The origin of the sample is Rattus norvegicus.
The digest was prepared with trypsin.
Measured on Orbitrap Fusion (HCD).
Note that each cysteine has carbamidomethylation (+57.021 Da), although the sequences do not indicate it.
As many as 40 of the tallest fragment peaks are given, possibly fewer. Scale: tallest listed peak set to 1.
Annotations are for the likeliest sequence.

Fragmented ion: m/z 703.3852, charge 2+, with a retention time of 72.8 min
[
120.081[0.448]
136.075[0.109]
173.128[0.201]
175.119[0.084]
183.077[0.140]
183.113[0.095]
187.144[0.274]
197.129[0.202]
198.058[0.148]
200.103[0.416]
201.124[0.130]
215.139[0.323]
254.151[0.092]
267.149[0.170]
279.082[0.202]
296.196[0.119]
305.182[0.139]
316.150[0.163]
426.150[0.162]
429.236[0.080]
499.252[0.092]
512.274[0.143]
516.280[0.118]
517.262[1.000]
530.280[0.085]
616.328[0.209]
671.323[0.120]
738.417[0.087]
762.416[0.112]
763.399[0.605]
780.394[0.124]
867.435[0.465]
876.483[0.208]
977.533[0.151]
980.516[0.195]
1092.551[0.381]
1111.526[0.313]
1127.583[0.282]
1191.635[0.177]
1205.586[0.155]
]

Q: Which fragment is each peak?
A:
m/z 305.182: y3 +TGK
m/z 517.262: y5 +PN(deam)
m/z 616.328: y6 +V
m/z 763.399: y7 +F
m/z 876.483: y8 +I
m/z 977.533: y9 +T
m/z 1092.551: y10 +D
m/z 1191.635: y11 +V
m/z 215.139: b2 +LT
m/z 429.236: b4 +VD
m/z 530.280: b5 +T
m/z 499.252: y5-18
m/z 197.129: b2-18
m/z 296.196: b3-18
m/z 512.274: b5-18
m/z 187.144: a2
m/z 173.128: internal-TV-28
m/z 183.113: internal-TV-18
m/z 201.124: internal-TV
m/z 316.150: internal-TVD
m/z 120.081: imm. F

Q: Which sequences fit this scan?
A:
* LTVDTIFVPN(deam)TGK [98%]